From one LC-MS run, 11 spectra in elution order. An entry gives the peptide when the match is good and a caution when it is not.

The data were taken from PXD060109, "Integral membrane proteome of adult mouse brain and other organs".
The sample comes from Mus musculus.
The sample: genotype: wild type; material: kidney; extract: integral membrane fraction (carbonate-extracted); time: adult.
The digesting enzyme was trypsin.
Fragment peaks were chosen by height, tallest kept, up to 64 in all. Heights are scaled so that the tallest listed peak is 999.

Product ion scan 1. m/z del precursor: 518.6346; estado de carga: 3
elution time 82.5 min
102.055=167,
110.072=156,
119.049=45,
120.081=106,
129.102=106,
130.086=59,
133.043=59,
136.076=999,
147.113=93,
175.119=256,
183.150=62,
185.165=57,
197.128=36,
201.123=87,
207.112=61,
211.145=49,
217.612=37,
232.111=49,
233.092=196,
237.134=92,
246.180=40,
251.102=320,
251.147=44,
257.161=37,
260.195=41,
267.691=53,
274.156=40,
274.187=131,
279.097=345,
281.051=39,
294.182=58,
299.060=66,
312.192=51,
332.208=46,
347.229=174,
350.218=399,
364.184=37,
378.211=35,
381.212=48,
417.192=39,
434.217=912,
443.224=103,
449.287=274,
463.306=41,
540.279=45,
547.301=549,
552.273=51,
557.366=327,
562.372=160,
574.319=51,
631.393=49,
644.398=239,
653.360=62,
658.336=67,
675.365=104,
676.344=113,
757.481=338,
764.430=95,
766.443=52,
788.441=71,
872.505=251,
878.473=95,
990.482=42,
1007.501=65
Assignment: KGEQPLLLTNAELK
Assignment confidence: probable
Modifications: none
Elemental formula: C69H120N18O22
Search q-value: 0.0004
Protein: Solute carrier family 22 member 23 (Slc22a23, Q3UHH2)
Taxon: Mus musculus
Measured neutral mass: 1552.882 Da
Annotated peaks: {"147.113": "y1", "260.195": "y2", "574.319": "y5", "675.365": "y6", "788.441": "y7", "443.224": "b4", "540.279": "b5", "653.360": "b6", "766.443": "b7", "129.102": "y1-H2O", "130.086": "y1-NH3", "658.336": "y6-NH3", "102.055": "imm(E)"}
Further peaks fit a co-eluting peptide: VIHVLSDNELC[Carbamidomethyl]VR [z=3] - y1 175.119, y2 274.187, b3 350.218, y3 434.217, b4 449.287, y4 547.301, b5 562.372, y5 676.344, b7 764.430, b8 878.473

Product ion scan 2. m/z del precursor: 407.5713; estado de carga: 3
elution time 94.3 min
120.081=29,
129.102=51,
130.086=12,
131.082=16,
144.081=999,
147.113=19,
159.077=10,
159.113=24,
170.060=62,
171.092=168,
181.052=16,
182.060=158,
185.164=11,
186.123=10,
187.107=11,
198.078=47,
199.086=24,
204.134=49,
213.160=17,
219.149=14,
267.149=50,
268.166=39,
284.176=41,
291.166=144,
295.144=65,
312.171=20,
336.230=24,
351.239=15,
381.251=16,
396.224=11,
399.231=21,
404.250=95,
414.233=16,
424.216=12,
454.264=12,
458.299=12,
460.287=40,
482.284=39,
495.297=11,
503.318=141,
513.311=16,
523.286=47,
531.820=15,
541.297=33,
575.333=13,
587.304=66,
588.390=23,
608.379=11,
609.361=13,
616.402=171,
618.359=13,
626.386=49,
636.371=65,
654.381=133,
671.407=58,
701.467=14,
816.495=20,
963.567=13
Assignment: ASVFDLKAITR
Assignment confidence: probable
Modifications: none
Elemental formula: C55H93N15O16
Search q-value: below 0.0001
Measured neutral mass: 1219.692 Da
Annotated peaks: {"460.287": "y4", "588.390": "y5", "701.467": "y6", "351.239": "y6++", "816.495": "y7", "963.567": "y8", "482.284": "y8++", "531.820": "y9++", "575.333": "y10++", "159.077": "b2", "186.123": "y3-H2O++", "131.082": "a2", "120.081": "imm(F)"}

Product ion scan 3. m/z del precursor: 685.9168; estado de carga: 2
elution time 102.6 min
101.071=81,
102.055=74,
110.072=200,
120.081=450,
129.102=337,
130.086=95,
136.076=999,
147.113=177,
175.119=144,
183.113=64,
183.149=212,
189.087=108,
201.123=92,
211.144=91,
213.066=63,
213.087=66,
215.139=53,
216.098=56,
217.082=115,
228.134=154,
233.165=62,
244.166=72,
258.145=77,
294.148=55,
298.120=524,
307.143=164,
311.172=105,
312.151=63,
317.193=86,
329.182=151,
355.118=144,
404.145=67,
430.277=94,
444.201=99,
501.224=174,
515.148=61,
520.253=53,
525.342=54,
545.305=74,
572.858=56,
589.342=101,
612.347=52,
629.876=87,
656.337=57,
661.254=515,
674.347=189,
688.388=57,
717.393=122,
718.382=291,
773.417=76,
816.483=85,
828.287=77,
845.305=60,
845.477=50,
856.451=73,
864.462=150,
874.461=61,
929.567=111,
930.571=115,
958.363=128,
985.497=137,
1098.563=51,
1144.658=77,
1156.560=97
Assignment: INTIIKELGLEK
Assignment confidence: probable
Modifications: none
Elemental formula: C62H111N15O19
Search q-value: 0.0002
Protein: Broad substrate specificity ATP-binding cassette transporter ABCG2 (Abcg2, Q7TMS5)
Taxon: Mus musculus
Measured neutral mass: 1369.819 Da
Annotated peaks: {"147.113": "y1", "688.388": "y6", "816.483": "y7", "929.567": "y8", "228.134": "b2", "329.182": "b3", "129.102": "y1-H2O", "130.086": "y1-NH3", "258.145": "y2-H2O", "311.172": "b3-H2O", "312.151": "b3-NH3", "102.055": "imm(E)", "930.571": "y8 13C"}

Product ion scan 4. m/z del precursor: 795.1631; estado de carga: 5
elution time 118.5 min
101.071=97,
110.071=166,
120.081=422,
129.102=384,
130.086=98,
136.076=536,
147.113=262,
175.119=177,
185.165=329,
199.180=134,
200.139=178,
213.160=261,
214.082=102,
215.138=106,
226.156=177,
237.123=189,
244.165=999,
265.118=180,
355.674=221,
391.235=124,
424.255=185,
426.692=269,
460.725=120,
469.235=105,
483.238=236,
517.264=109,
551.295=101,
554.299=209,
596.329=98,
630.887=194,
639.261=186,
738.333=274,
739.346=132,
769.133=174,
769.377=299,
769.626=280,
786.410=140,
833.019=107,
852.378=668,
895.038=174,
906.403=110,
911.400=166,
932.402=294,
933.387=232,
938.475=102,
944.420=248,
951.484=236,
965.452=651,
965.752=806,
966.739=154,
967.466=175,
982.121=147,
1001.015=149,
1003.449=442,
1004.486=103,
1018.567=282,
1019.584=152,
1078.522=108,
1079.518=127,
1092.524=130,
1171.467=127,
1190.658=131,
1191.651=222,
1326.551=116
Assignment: NLHNC[Carbamidomethyl]VNIIVLADHGMDQTSC[Carbamidomethyl]DRVEYM[Oxidation]TDYFPK
Assignment confidence: uncertain
Other candidates: NLHNC[Carbamidomethyl]VNIIVLADHGM[Oxidation]DQTSC[Carbamidomethyl]DRVEYMTDYFPK (outside chance)
Localization is not certain.
Protein: Ectonucleotide pyrophosphatase/phosphodiesterase family member 3 (Enpp3, Q6DYE8)
Taxon: Mus musculus
Measured neutral mass: 3970.779 Da
Annotated peaks (best match): {"147.113": "y1", "244.165": "y2", "391.235": "y3", "554.299": "y4", "932.402": "y23+++", "639.261": "b5", "738.333": "b6", "852.378": "b7", "426.692": "b7++", "965.452": "b8", "483.238": "b8++", "129.102": "y1-H2O", "130.086": "y1-NH3", "226.156": "y2-H2O", "1171.467": "y19-NH3++", "200.139": "a2", "101.071": "imm(Q)", "110.071": "imm(H)", "120.081": "imm(F)", "136.076": "imm(Y)"}

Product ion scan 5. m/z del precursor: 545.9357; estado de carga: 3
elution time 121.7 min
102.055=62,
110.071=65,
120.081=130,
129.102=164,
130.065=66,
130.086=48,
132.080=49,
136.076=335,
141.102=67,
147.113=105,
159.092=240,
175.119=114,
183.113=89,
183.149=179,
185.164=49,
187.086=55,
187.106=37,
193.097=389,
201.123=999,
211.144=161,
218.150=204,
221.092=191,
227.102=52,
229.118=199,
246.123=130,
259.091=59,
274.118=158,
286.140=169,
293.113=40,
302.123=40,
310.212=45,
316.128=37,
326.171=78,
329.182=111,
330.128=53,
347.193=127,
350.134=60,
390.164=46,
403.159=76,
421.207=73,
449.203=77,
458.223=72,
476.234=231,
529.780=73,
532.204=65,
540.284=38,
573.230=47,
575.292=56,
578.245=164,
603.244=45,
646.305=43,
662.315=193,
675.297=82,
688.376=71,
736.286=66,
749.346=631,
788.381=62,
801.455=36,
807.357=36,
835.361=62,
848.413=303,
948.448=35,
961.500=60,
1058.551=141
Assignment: DLGYEPLVSWEEAK
Assignment confidence: secure
Modifications: none
Elemental formula: C75H110N16O25
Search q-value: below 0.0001
Measured neutral mass: 1634.785 Da
Annotated peaks: {"147.113": "y1", "218.150": "y2", "347.193": "y3", "476.234": "y4", "662.315": "y5", "749.346": "y6", "848.413": "y7", "961.500": "y8", "1058.551": "y9", "529.780": "y9++", "229.118": "b2", "286.140": "b3", "449.203": "b4", "578.245": "b5", "675.297": "b6", "788.381": "b7", "129.102": "y1-H2O", "130.086": "y1-NH3", "329.182": "y3-H2O", "458.223": "y4-H2O", "201.123": "a2", "421.207": "a4", "183.149": "int PL-CO", "187.106": "int VS", "193.097": "int GY-CO", "211.144": "int PL", "221.092": "int GY", "227.102": "int EP", "246.123": "int SW-CO", "259.091": "int EE", "274.118": "int SW", "293.113": "int YE", "310.212": "int PLV", "316.128": "int WE", "330.128": "int EEA", "350.134": "int GYE", "390.164": "int YEP", "403.159": "int SWE", "532.204": "int SWEE", "102.055": "imm(E)", "136.076": "imm(Y)", "159.092": "imm(W)"}

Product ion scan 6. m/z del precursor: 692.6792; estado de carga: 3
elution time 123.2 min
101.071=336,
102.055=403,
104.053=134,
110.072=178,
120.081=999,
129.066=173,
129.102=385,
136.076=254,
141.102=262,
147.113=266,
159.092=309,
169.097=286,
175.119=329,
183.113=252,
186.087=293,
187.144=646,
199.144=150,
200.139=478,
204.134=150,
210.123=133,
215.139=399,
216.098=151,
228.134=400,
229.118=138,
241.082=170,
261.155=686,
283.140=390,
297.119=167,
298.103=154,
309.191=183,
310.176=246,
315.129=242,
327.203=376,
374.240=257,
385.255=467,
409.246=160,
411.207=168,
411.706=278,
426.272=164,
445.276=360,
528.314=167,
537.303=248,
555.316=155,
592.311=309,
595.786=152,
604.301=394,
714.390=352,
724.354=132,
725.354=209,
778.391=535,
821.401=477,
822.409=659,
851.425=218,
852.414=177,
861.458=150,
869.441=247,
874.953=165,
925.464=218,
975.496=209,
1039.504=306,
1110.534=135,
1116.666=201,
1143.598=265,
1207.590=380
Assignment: QVVVEGQEPANFWM[Oxidation]ALGGK
Assignment confidence: secure
Modifications: oxidation on M14
Elemental formula: C93H142N24O28S
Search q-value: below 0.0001
Protein: Villin-1 (Vil1, Q62468)
Taxon: Mus musculus
Measured neutral mass: 2075.016 Da
Annotated peaks: {"147.113": "y1", "204.134": "y2", "261.155": "y3", "374.240": "y4", "445.276": "y5", "592.311": "y6", "778.391": "y7", "925.464": "y8", "1039.504": "y9", "1110.534": "y10", "1207.590": "y11", "604.301": "y11++", "228.134": "b2", "327.203": "b3", "426.272": "b4", "555.316": "b5", "869.441": "b8", "129.102": "y1-H2O", "528.314": "y6-CH4SO", "714.390": "y7-CH4SO", "861.458": "y8-CH4SO", "1143.598": "y11-CH4SO", "595.786": "y11-NH3++", "210.123": "b2-H2O", "309.191": "b3-H2O", "310.176": "b3-NH3", "409.246": "b4-NH3", "537.303": "b5-H2O", "851.425": "b8-H2O", "852.414": "b8-NH3", "101.071": "a1", "200.139": "a2", "141.102": "int PA-CO", "169.097": "int PA", "186.087": "int GQ", "199.144": "int VV", "229.118": "int VE", "283.140": "int PAN", "297.119": "int EGQ-H2O", "315.129": "int EGQ", "102.055": "imm(E)", "104.053": "imm(M)", "120.081": "imm(F)", "159.092": "imm(W)"}

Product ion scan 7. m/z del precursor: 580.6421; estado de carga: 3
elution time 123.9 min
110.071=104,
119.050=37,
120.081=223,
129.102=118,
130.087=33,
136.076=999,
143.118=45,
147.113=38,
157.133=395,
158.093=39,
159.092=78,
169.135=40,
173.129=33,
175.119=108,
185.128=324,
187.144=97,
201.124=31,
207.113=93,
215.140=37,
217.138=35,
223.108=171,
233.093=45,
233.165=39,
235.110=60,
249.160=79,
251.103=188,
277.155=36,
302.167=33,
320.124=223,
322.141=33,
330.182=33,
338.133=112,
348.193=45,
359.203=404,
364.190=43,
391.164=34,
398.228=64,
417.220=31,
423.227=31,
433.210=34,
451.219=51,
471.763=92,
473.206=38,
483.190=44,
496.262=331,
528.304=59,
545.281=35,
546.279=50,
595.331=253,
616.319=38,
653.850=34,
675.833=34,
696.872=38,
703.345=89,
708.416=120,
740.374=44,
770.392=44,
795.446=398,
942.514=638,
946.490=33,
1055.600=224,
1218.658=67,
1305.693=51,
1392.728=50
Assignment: IAYSSYIFSLVHPSR
Assignment confidence: secure
Modifications: none
Elemental formula: C82H122N20O22
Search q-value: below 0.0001
Measured neutral mass: 1738.904 Da
Annotated peaks: {"175.119": "y1", "359.203": "y3", "496.262": "y4", "595.331": "y5", "708.416": "y6", "795.446": "y7", "398.228": "y7++", "942.514": "y8", "471.763": "y8++", "1055.600": "y9", "528.304": "y9++", "1218.658": "y10", "1305.693": "y11", "1392.728": "y12", "696.872": "y12++", "185.128": "b2", "348.193": "b3", "158.093": "y1-NH3", "330.182": "b3-H2O", "157.133": "a2", "173.129": "int SL-CO", "201.124": "int SL", "207.113": "int AY-CO", "223.108": "int YS-CO", "233.093": "int YS-H2O", "235.110": "int AY", "249.160": "int YI-CO", "251.103": "int YS", "277.155": "int YI", "320.124": "int YSS-H2O", "322.141": "int AYS", "338.133": "int YSS", "451.219": "int SSYI", "110.071": "imm(H)", "120.081": "imm(F)", "136.076": "imm(Y)"}

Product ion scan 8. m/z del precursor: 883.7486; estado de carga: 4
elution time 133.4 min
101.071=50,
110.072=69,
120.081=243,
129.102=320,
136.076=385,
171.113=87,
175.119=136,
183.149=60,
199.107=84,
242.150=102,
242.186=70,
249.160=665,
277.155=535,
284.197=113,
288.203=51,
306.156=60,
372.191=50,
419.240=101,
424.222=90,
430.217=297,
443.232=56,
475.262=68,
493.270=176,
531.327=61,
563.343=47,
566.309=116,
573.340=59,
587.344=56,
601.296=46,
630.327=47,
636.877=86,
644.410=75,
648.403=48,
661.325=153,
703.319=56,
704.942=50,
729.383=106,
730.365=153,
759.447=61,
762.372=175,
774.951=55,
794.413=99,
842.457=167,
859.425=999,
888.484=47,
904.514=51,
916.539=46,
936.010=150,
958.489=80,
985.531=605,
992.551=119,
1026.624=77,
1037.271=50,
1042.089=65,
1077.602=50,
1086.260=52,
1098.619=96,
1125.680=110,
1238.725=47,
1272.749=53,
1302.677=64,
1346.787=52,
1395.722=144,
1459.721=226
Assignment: YIFPAHLPKPTLAVIGLIKPLGSM[Oxidation]VPTGETQAR
Assignment confidence: secure
Modifications: oxidation on M24
Elemental formula: C164H267N41O43S
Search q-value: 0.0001
Protein: Flavin-containing monooxygenase 1 (Fmo1, P50285)
Taxon: Mus musculus
Measured neutral mass: 3530.965 Da
Annotated peaks: {"175.119": "y1", "475.262": "y4", "661.325": "y6", "762.372": "y7", "859.425": "y8", "430.217": "y8++", "958.489": "y9", "1459.721": "y14", "730.365": "y14++", "794.413": "y15++", "936.010": "y18++", "992.551": "y19++", "1042.089": "y20++", "1077.602": "y21++", "277.155": "b2", "424.222": "b3", "842.457": "b7", "774.951": "b14++", "916.539": "b17++", "1395.722": "y14-CH4SO", "249.160": "a2", "171.113": "int AV", "199.107": "int PT", "242.186": "int IK", "284.197": "int LAV", "306.156": "int PAH", "419.240": "int PAHL", "101.071": "imm(Q)", "110.072": "imm(H)", "120.081": "imm(F)", "136.076": "imm(Y)"}

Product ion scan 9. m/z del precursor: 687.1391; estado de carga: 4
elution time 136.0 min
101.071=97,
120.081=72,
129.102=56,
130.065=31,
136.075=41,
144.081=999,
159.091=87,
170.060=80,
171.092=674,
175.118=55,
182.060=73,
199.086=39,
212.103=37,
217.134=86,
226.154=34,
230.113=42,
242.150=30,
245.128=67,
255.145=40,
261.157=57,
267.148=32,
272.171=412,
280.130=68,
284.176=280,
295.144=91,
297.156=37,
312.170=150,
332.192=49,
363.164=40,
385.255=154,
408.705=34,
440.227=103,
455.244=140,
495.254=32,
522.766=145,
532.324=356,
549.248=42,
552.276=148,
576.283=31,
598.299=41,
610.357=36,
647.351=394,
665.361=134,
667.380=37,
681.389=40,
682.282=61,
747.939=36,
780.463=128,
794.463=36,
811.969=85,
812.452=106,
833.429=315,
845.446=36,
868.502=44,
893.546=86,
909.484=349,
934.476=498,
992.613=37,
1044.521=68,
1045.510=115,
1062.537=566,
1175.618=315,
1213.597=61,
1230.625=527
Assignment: VPKGEVGLLVC[Carbamidomethyl]KITQLTPFIGYAGGK
Assignment confidence: secure
Modifications: carbamidomethylation on C11
Elemental formula: C127H209N31O34S
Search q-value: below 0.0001
Protein: Long-chain fatty acid transport protein 2 (Slc27a2, O35488)
Taxon: Mus musculus
Measured neutral mass: 2744.527 Da
Annotated peaks: {"261.157": "y3", "332.192": "y4", "495.254": "y5", "552.276": "y6", "665.361": "y7", "909.484": "y9", "455.244": "y9++", "610.357": "b6", "667.380": "b7", "780.463": "b8", "893.546": "b9", "992.613": "b10", "747.939": "b14++", "811.969": "b15++", "868.502": "b16++", "129.102": "y1-H2O", "101.071": "imm(Q)", "120.081": "imm(F)", "136.075": "imm(Y)"}

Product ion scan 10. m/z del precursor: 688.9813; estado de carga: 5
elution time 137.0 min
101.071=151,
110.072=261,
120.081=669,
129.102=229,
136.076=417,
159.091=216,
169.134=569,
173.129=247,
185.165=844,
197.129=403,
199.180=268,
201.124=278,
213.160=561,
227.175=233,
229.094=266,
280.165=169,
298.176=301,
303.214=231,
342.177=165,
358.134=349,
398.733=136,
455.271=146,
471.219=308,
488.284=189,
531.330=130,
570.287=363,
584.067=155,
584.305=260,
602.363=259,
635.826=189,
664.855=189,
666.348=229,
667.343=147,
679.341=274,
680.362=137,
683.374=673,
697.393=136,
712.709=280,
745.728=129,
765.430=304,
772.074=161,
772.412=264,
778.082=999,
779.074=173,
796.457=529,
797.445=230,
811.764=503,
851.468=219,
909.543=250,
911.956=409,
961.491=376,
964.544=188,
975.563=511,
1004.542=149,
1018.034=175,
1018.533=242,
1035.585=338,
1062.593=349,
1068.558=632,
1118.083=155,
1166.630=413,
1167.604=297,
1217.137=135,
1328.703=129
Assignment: LVNDQIILVTPVTIVHEIDHESPLYALDRK
Assignment confidence: secure
Modifications: none
Elemental formula: C156H254N40O47
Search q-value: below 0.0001
Protein: Inward rectifier potassium channel 16 (Kcnj16, Q9Z307)
Taxon: Mus musculus
Measured neutral mass: 3439.870 Da
Annotated peaks: {"303.214": "y2", "531.330": "y4", "602.363": "y5", "765.430": "y6", "975.563": "y8", "488.284": "y8++", "1062.593": "y9", "1328.703": "y11", "664.855": "y11++", "911.956": "y15++", "961.491": "y16++", "1018.034": "y17++", "1068.558": "y18++", "712.709": "y18+++", "1118.083": "y19++", "745.728": "y19+++", "1166.630": "y20++", "778.082": "y20+++", "1217.137": "y21++", "811.764": "y21+++", "213.160": "b2", "570.287": "b5", "683.374": "b6", "796.457": "b7", "909.543": "b8", "129.102": "y1-H2O", "666.348": "b6-NH3", "185.165": "a2", "169.134": "int PV-CO", "173.129": "int VT-CO", "197.129": "int PV", "199.180": "int II-CO", "201.124": "int VT", "227.175": "int II", "280.165": "int VTP-H2O", "298.176": "int VTP", "358.134": "int NDQ", "471.219": "int NDQI", "101.071": "imm(Q)", "110.072": "imm(H)", "136.076": "imm(Y)", "1018.533": "y17++ 13C"}

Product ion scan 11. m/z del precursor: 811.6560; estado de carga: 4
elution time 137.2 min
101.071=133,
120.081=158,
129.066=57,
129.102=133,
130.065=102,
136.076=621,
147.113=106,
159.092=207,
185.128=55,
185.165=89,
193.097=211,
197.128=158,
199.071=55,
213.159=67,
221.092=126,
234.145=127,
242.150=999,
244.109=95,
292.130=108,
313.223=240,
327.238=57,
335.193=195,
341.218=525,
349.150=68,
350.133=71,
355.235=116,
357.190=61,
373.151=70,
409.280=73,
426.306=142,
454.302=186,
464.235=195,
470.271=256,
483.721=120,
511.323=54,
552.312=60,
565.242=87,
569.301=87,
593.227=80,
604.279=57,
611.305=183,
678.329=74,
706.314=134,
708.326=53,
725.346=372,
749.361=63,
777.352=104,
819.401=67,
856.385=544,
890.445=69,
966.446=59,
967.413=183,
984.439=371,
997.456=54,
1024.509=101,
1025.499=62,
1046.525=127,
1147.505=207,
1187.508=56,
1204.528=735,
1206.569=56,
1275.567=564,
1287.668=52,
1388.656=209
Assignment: NPVQISQEQLLALETALYFTHM[Oxidation]DDPTPR
Assignment confidence: uncertain
Measured neutral mass: 3242.595 Da
Annotated peaks: {"470.271": "y4", "984.439": "y8", "997.456": "y17++", "552.312": "b5", "1024.509": "b9", "967.413": "y8-NH3", "101.071": "imm(Q)", "120.081": "imm(F)", "136.076": "imm(Y)"}
Further peaks fit a co-eluting peptide: GALVLGYEGWLAGYQMNFETSK [z=3] - b2 129.066, y1 147.113, y2 234.145, b3 242.150, y3 335.193, b4 341.218, b5 454.302, y4 464.235, b6 511.323, y5 611.305, y6 725.346, y7 856.385, b10 1046.525, y9 1147.505, y10 1204.528, y11 1275.567, b13 1287.668, y12 1388.656